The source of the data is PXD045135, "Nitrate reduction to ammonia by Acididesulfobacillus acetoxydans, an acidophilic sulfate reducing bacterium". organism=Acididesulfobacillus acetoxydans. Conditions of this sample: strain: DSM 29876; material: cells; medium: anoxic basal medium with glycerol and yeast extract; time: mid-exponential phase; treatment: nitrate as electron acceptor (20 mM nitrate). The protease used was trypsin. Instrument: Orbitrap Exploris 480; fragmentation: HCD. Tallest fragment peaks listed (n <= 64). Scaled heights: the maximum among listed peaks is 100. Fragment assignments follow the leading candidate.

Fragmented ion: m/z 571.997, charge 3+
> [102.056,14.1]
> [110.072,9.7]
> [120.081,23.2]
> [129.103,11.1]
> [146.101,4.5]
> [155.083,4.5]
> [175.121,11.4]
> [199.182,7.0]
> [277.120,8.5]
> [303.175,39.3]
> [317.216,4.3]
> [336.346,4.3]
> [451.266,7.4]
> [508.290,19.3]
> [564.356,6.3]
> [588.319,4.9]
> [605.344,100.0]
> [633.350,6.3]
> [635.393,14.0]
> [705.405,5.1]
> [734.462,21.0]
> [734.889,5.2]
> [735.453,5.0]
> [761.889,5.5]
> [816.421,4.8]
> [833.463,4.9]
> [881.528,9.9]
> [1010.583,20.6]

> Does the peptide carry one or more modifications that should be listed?
No modification to report.

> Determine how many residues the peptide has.
The peptide has 15 residues.

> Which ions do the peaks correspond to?
mz,ion
175.121,y(1)
508.290,y(4)
605.344,y(5)
303.175,y(5)²⁺
833.463,y(7)
451.266,b(4)
564.356,b(5)
635.393,b(6)
734.462,b(7)
881.528,b(8)
1010.583,b(9)
588.319,y(5)-NH3
816.421,y(7)-NH3
199.182,a(2)
155.083,PG internal
277.120,FE internal
102.056,Imm-E
110.072,Imm-H
120.081,Imm-F

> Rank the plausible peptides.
{"LLSHLAVFEVPGYLR": "very high, 99%"}

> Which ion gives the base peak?
Ion: y(5). m/z: 605.344. Corresponds to the last 5 residues (PGYLR), charge 1+.

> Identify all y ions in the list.
y1, y4, y5 and y7.